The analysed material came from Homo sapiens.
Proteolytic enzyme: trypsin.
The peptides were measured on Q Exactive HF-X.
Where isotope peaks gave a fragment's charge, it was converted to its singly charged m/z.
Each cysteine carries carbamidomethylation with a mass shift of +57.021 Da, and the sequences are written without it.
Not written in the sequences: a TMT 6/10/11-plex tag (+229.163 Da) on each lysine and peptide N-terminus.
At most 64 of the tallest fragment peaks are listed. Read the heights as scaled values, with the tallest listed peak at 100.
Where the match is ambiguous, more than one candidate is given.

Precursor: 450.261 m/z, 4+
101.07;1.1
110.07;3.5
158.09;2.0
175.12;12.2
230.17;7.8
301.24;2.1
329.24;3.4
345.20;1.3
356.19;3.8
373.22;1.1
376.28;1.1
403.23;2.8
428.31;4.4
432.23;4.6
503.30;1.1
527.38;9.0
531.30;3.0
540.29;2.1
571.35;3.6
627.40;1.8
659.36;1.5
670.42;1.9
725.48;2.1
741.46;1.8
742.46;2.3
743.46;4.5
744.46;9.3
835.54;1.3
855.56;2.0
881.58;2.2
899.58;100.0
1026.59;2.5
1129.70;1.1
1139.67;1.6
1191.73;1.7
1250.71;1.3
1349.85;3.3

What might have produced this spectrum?
DSVQLKEHLDR
ID confidence: firm, 99%

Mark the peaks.
* 101.07 = immonium Q
* 110.07 = immonium H
* 158.09 = y1-NH3
* 175.12 = y1
* 230.17 = cleaved tag
* 345.20 = b1
* 403.23 = y3
* 432.23 = b2
* 503.30 = a3
* 531.30 = b3
* 540.29 = y4
* 659.36 = b4
* 1026.59 = y6
* 1129.70 = b6
* 1139.67 = y7
* 1250.71 = y8-NH3

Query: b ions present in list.
b1, b2, b3, b4 and b6.

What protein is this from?
Protein Niban 1 (NIBAN1, Q9BZQ8), residues 385 to 395.

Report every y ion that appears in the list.
y1, y3, y4, y6 and y7.

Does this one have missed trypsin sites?
The enzyme failed to cut after K6, giving a count of 1.